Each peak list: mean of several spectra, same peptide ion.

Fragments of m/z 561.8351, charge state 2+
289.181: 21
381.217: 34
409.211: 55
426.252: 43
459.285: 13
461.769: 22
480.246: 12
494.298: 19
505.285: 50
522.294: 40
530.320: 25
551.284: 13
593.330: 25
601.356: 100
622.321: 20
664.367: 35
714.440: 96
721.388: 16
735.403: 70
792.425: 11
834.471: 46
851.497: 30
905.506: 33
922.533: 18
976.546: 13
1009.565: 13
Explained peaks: y(3) (289.181), a(4) (381.217), b(4) (409.211), y(9) 2+ (426.252), y(5) (459.285), y(10) 2+ (461.769), a(5) (494.298), y(11) 2+ (505.285), b(5) (522.294), y(6) (530.320), b(6) (593.330), y(7) (601.356), b(7) (664.367), y(8) (714.440), b(8) (735.403), b(9) (834.471), y(9) (851.497), b(10) (905.506), y(10) (922.533), b(11) (976.546), y(11) (1009.565)
Proposed sequence: ISAHIAAAVAAK - 0.99
Calculated monoisotopic mass: 1121.6557 Da

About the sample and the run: The sample derives from Zea mays. Fragmentation mode: CID.